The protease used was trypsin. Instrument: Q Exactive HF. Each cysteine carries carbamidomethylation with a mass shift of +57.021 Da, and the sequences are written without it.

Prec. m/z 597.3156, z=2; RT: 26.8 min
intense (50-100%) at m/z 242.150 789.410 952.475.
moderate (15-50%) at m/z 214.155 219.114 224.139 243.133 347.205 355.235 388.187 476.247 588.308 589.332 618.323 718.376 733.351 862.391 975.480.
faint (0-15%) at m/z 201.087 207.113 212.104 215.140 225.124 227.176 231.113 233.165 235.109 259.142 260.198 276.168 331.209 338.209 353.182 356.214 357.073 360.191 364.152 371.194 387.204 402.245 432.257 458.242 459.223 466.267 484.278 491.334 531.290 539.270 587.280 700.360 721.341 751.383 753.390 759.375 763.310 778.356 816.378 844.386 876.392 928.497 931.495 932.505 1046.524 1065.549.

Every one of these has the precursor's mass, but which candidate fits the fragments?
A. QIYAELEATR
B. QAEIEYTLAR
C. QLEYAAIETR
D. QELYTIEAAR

Chosen: A (QIYAELEATR). Matches among the b and y ions: 9 for A, 1 for B, 7 for C and 2 for D.

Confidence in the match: 0.99
Marked peaks: {"276.168": "y2", "347.205": "y3", "589.332": "y5", "789.410": "y7", "952.475": "y8", "1065.549": "y9", "242.150": "b2", "476.247": "b4", "718.376": "b6", "259.142": "y2-NH3", "224.139": "b2-H2O", "225.124": "b2-NH3", "387.204": "b3-H2O", "388.187": "b3-NH3", "458.242": "b4-H2O", "459.223": "b4-NH3", "587.280": "b5-H2O", "700.360": "b6-H2O", "214.155": "a2", "588.308": "parent-H2O++", "201.087": "internal-AE", "207.113": "internal-YA-CO", "215.140": "internal-EL-CO", "235.109": "internal-YA", "243.133": "internal-EL", "364.152": "internal-YAE"}